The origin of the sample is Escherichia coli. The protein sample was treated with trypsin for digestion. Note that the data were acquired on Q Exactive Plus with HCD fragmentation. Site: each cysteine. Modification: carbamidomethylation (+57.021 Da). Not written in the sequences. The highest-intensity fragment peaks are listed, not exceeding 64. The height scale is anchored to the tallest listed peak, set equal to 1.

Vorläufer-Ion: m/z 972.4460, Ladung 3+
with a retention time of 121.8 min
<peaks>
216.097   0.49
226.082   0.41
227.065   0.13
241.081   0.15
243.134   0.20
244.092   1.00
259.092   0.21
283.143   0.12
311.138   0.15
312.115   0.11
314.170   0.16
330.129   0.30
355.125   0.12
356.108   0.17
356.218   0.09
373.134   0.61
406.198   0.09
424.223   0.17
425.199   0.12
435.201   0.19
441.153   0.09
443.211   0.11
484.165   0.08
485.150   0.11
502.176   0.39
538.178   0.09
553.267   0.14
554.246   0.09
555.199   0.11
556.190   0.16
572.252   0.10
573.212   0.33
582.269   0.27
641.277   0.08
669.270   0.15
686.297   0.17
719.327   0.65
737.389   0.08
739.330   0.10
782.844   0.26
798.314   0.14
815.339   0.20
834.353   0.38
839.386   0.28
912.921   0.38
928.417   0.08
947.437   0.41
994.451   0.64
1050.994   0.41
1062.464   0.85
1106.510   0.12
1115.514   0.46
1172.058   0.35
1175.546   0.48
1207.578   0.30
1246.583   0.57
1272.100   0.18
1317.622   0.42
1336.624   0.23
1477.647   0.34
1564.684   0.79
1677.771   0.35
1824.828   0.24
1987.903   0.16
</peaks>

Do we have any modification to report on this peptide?
Negative.

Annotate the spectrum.
mz,ion
216.097,a2
226.082,b2-H2O
227.065,b2-NH3
241.081,EE-H2O internal
243.134,LE internal
244.092,b2
259.092,EE internal
283.143,YF-CO internal
311.138,YF internal
312.115,EEA-H2O internal
314.170,EAL internal
330.129,EEA internal
355.125,b3-H2O
356.108,b3-NH3
356.218,LEI internal
373.134,b3
406.198,EIY internal
424.223,IYF internal
435.201,y3
443.211,EEAL internal
484.165,b4-H2O
485.150,b4-NH3
502.176,b4
553.267,EIYF internal
555.199,b5-H2O
556.190,b5-NH3
573.212,b5
582.269,y4
669.270,b6-NH3
686.297,b6
719.327,y5
739.330,y12^2+
782.844,y13^2+
798.314,b7-NH3
815.339,b7
834.353,y6
839.386,y14^2+
912.921,y15^2+
928.417,b8
947.437,y7
994.451,y16^2+
1050.994,y17^2+
1062.464,y8
1106.510,y18-H2O^2+
1115.514,y18^2+
1172.058,y19^2+
1175.546,y9
1207.578,y20^2+
1246.583,y10
1272.100,y21^2+
1317.622,y11
1336.624,y22^2+
1477.647,y12
1564.684,y13
1677.771,y14
1824.828,y15
1987.903,y16

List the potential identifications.
NEEEALEIYFLSCAAIDIDHFMER [0.99]